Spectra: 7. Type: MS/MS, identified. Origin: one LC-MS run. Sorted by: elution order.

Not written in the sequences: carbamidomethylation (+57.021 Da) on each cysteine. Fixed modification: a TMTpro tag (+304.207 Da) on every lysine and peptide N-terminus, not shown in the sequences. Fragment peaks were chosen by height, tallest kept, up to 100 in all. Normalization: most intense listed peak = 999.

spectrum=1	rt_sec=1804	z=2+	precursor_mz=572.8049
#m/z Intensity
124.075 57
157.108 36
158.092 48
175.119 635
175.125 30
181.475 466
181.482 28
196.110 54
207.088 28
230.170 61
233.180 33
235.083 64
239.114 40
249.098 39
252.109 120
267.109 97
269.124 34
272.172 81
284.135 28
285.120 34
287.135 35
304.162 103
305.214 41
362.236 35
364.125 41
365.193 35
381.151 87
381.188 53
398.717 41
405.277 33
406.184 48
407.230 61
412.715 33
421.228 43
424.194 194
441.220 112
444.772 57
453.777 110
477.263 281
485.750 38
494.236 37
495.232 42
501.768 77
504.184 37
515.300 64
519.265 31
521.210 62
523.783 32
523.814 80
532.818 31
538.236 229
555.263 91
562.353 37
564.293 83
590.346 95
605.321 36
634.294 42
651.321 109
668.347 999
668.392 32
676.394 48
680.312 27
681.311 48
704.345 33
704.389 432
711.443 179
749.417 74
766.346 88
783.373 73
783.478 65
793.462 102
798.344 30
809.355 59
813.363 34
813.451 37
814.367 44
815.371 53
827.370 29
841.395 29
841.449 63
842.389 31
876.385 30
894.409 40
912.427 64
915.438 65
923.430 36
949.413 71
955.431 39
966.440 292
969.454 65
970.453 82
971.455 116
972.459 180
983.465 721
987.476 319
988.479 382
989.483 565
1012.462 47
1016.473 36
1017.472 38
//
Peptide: GDINHER
How sure: confident
Lower-ranked matches: -
Mods: only the fixed ones
Elemental formula: C41[13C]7H78N14[15N]2O16
Error: -0.4 ppm
Backbone bonds with an ion: 6 of 6
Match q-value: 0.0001
Protein match: Sodium/potassium-transporting ATPase subunit beta-1 (Atp1b1, P14094)
Peak identities: {"y(1)-H2O": 157.108, "y(1)-NH3": 158.092, "y(1)": 175.119, "y(2)-NH3": 287.135, "y(2)": 304.162, "whole tag": 305.214, "b(1)": 362.236, "internal INH": 365.193, "internal NHE": 381.151, "b(5)-NH3 2+": 412.715, "b(5) 2+": 421.228, "y(3)-NH3": 424.194, "y(3)": 441.220, "b(2)": 477.263, "b(6) 2+": 485.750, "internal INHE": 494.236, "y(4)-NH3": 538.236, "y(4)": 555.263, "a(3)": 562.353, "p-NH3 2+": 564.293, "b(3)": 590.346, "y(5)-NH3": 651.321, "y(5)": 668.347, "a(4)": 676.394, "b(4)": 704.389, "y(6)-NH3": 766.346, "y(6)": 783.373, "a(5)": 813.451, "b(5)": 841.449}

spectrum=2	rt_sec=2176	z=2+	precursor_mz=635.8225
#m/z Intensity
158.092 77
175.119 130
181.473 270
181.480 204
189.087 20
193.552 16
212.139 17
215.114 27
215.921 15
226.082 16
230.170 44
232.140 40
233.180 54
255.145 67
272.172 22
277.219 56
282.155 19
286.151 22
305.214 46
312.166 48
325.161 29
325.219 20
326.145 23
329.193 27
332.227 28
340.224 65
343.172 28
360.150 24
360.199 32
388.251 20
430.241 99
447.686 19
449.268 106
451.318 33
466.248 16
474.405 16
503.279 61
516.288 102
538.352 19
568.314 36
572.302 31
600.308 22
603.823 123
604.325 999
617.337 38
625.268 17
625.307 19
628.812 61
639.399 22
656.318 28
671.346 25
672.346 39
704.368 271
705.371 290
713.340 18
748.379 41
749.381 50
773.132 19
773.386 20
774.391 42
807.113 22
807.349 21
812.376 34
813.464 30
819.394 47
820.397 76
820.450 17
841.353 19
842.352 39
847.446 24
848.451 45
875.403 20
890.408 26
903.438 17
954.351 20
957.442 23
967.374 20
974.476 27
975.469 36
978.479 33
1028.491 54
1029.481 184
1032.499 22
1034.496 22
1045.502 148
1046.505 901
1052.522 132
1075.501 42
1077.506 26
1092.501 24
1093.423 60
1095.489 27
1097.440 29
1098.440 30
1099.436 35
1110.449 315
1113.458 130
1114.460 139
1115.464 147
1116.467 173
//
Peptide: M(+15.99)DSTGVQGR
How sure: probable
Lower-ranked matches: -
Mods: oxidation on M1
Elemental formula: C44[13C]7H88N14[15N]2O19S
Error: -0.3 ppm
Backbone bonds with an ion: 8 of 8
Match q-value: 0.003
Peak identities: {"y(1)-NH3": 158.092, "y(1)": 175.119, "y(2)-NH3": 215.114, "y(2)": 232.140, "whole tag": 305.214, "y(3)-NH3": 343.172, "y(3)": 360.199, "b(2)-CH4SO": 503.279, "y(5)": 516.288, "y(6)-NH3": 600.308, "p-CH4SO 2+": 603.823, "y(6)": 617.337, "y(7)": 704.368, "b(5)-CH4SO": 748.379, "b(5)": 812.376, "y(8)": 819.394, "b(6)-CH4SO": 847.446}

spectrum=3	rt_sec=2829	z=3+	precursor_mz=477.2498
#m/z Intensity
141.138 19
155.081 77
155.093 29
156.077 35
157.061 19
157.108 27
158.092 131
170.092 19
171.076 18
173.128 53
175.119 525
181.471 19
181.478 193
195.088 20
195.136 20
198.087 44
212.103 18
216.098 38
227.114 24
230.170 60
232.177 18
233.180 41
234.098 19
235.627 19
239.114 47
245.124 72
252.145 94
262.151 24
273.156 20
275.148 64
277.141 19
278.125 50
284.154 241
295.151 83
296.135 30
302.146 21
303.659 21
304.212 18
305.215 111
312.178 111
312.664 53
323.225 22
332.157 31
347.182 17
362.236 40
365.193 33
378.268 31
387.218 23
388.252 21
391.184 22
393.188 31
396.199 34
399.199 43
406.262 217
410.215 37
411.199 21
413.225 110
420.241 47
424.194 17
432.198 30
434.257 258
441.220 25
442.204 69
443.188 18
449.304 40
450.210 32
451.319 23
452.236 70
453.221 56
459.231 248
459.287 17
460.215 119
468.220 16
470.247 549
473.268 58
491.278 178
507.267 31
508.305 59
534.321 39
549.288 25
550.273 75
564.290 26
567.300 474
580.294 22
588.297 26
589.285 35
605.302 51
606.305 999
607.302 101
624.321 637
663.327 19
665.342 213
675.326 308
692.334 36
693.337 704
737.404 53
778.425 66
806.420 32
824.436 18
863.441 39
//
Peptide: EGDSLGPGTHR
How sure: confident
Lower-ranked matches: -
Mods: only the fixed ones
Elemental formula: C53[13C]7H97N17[15N]2O21
Error: -0.4 ppm
Backbone bonds with an ion: 10 of 10
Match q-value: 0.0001
Protein match: ubiquitinyl hydrolase 1 (Usp35, M0QWN7)
Peak identities: {"internal GP": 155.081, "y(1)-H2O": 157.108, "y(1)-NH3": 158.092, "y(1)": 175.119, "internal GPG": 212.103, "y(4)-NH3 2+": 227.114, "y(4) 2+": 235.627, "internal TH": 239.114, "y(5)-H2O 2+": 275.148, "internal GTH-H2O": 278.125, "y(5) 2+": 284.154, "y(2)-NH3": 295.151, "internal GTH": 296.135, "y(6)-H2O 2+": 303.659, "whole tag": 305.215, "y(2)": 312.178, "y(6) 2+": 312.664, "internal PGTH": 393.188, "y(3)-NH3": 396.199, "a(1)": 406.262, "y(3)": 413.225, "b(1)": 434.257, "y(4)-H2O": 452.236, "y(4)-NH3": 453.221, "y(4)": 470.247, "b(2)-H2O": 473.268, "b(2)": 491.278, "y(5)-H2O": 549.288, "y(5)-NH3": 550.273, "y(5)": 567.300, "b(3)-H2O": 588.297, "b(3)": 606.305, "y(6)": 624.321, "a(4)": 665.342, "b(4)-H2O": 675.326, "b(4)": 693.337, "y(7)": 737.404, "a(5)": 778.425, "b(5)": 806.420, "y(8)": 824.436, "b(6)": 863.441}

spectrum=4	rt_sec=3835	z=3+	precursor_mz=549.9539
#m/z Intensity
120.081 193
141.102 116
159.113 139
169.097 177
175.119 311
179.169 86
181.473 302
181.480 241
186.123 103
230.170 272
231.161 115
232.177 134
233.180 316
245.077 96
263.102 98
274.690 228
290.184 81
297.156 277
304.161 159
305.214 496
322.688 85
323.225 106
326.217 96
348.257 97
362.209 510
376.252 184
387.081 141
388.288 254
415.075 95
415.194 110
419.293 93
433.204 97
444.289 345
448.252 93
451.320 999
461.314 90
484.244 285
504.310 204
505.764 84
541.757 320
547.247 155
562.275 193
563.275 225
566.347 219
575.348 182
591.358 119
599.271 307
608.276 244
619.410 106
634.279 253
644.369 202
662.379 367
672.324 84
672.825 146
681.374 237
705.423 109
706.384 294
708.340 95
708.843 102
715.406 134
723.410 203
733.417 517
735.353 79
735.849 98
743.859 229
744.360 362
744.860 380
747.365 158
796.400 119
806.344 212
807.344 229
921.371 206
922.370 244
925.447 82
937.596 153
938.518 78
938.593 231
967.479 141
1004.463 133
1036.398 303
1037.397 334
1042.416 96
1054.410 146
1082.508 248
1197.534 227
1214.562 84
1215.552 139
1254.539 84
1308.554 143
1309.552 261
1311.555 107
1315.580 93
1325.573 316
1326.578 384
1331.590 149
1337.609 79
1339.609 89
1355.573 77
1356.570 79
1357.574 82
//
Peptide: RFDEDDDK
How sure: confident
Lower-ranked matches: -
Mods: only the fixed ones
Elemental formula: C58[13C]14H112N14[15N]4O25
Error: +0.1 ppm
Backbone bonds with an ion: 6 of 7
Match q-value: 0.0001
Peak identities: {"imm F": 120.081, "b(1) 2+": 231.161, "whole tag": 305.214, "b(3) 2+": 362.209, "y(1)": 451.320, "b(1)": 461.314, "b(5) 2+": 484.244, "b(6) 2+": 541.757, "y(2)": 566.347, "b(2)-NH3": 591.358, "b(7) 2+": 599.271, "y(3)": 681.374, "b(3)-NH3": 706.384, "b(3)": 723.410, "y(4)": 796.400, "y(5)": 925.447, "b(5)": 967.479, "b(6)": 1082.508, "b(7)": 1197.534}

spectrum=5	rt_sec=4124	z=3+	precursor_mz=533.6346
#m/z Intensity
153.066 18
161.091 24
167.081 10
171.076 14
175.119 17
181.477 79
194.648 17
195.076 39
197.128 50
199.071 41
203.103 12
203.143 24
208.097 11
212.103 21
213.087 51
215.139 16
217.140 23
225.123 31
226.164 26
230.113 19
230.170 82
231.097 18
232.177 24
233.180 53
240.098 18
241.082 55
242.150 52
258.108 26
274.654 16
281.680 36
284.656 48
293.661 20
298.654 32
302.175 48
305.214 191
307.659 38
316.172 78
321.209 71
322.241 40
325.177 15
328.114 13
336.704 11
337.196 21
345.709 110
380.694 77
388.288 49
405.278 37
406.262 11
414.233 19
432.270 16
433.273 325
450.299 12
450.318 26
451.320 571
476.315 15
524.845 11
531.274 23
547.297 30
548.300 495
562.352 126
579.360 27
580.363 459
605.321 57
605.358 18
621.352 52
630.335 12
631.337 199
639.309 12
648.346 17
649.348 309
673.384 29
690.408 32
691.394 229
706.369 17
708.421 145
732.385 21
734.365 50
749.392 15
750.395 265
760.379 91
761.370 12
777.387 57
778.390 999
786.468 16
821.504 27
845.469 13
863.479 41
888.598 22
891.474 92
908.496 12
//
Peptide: QDTELQEK
How sure: confident
Lower-ranked matches: -
Mods: only the fixed ones
Elemental formula: C56[13C]14H117N13[15N]4O24
Error: +0.7 ppm
Backbone bonds with an ion: 7 of 7
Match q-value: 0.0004
Peak identities: {"internal TE-CO": 203.103, "internal TE-H2O": 213.087, "y(1) 2+": 226.164, "internal QE-CO": 230.113, "internal TE": 231.097, "internal QE-H2O": 240.098, "internal LQ": 242.150, "internal QE": 258.108, "y(2)-H2O 2+": 281.680, "whole tag": 305.214, "y(3)-H2O 2+": 345.709, "a(1)": 405.278, "b(1)": 433.273, "y(1)": 451.320, "b(2)-NH3": 531.274, "b(2)": 548.300, "y(2)-H2O": 562.352, "y(2)": 580.363, "a(3)": 621.352, "b(3)-H2O": 631.337, "b(3)": 649.348, "y(3)-H2O": 690.408, "y(3)-NH3": 691.394, "y(3)": 708.421, "a(4)": 750.395, "b(4)-H2O": 760.379, "b(4)-NH3": 761.370, "b(4)": 778.390, "y(4)": 821.504, "a(5)": 863.479, "b(5)": 891.474}

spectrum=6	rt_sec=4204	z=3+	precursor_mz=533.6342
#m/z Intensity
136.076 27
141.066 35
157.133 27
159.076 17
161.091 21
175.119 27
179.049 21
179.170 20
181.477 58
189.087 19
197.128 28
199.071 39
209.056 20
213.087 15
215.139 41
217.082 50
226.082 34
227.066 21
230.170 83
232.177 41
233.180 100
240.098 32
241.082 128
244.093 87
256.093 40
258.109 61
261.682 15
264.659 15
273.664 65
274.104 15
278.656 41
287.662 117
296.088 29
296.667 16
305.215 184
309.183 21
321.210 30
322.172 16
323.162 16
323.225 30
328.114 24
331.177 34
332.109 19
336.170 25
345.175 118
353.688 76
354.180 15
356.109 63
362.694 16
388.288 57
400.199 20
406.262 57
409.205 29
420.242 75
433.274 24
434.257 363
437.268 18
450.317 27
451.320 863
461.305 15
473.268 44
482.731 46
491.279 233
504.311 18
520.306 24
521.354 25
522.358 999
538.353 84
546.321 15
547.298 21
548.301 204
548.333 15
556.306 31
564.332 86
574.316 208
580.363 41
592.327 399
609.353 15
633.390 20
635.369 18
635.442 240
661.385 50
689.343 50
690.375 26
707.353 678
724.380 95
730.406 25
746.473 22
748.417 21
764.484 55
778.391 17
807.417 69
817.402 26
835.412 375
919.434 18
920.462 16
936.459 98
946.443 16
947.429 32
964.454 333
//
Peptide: EGTDQELAK
How sure: confident
Lower-ranked matches: -
Mods: only the fixed ones
Elemental formula: C56[13C]14H117N13[15N]4O24
Error: -0.0 ppm
Backbone bonds with an ion: 8 of 8
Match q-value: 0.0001
Protein match: Nuclear mitotic apparatus protein 1 (Numa1, E9Q7G0)
Peak identities: {"internal GT-H2O": 141.066, "internal GT": 159.076, "internal TD-CO": 189.087, "internal TD-H2O": 199.071, "internal TD": 217.082, "internal QE-H2O": 240.098, "internal DQ": 244.093, "internal GTD-H2O": 256.093, "internal QE": 258.109, "y(2) 2+": 261.682, "internal GTD": 274.104, "whole tag": 305.215, "a(1)": 406.262, "b(1)": 434.257, "y(1)": 451.320, "b(2)-H2O": 473.268, "b(2)": 491.279, "y(2)": 522.358, "a(3)": 564.332, "b(3)-H2O": 574.316, "b(3)": 592.327, "y(3)": 635.442, "b(4)-H2O": 689.343, "b(4)": 707.353, "y(4)-H2O": 746.473, "y(4)": 764.484, "a(5)": 807.417, "b(5)-H2O": 817.402, "b(5)": 835.412, "a(6)": 936.459, "b(6)-H2O": 946.443, "b(6)-NH3": 947.429, "b(6)": 964.454}

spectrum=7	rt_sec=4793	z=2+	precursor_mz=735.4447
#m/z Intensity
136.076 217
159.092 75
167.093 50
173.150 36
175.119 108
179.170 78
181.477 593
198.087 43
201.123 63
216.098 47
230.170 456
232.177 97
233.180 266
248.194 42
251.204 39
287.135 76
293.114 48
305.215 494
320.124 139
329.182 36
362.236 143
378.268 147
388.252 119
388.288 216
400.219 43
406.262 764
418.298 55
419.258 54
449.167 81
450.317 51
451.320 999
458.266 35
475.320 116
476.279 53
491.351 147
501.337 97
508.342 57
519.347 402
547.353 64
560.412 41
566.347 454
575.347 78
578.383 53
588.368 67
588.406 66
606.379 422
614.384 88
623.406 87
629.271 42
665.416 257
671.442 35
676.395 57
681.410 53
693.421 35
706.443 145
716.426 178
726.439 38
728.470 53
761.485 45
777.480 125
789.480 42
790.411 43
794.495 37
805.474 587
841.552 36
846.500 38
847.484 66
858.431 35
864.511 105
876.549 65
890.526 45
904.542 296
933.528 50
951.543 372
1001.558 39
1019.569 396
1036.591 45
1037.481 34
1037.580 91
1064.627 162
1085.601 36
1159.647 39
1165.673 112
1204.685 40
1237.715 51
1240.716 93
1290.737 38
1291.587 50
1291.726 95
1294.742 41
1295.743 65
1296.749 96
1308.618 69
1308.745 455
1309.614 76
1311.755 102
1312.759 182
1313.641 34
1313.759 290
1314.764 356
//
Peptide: NGVTLTEK
How sure: confident
Lower-ranked matches: -
Mods: only the fixed ones
Elemental formula: C52[13C]14H114N12[15N]4O20
Error: +0.1 ppm
Backbone bonds with an ion: 7 of 7
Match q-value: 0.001
Protein match: Secretogranin-1 (Chgb, P16014)
Peak identities: {"whole tag": 305.215, "b(1)": 419.258, "y(1)": 451.320, "b(2)-H2O": 458.266, "b(2)": 476.279, "a(3)": 547.353, "b(3)": 575.347, "b(4)": 676.395, "y(3)": 681.410, "p-H2O 2+": 726.439, "a(5)": 761.485, "b(5)": 789.480, "y(4)": 794.495, "b(6)": 890.526, "b(7)-H2O": 1001.558, "b(7)": 1019.569}

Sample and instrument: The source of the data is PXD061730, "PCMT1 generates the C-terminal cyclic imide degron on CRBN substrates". The study covers Homo sapiens and Mus musculus. Sample conditions: run type: fraction series; material: hippocampus; tmt channels: wild type and Crbn knockout mice (4 each); fraction: 7. Proteins were proteolysed with trypsin. Acquired on Orbitrap Eclipse with HCD.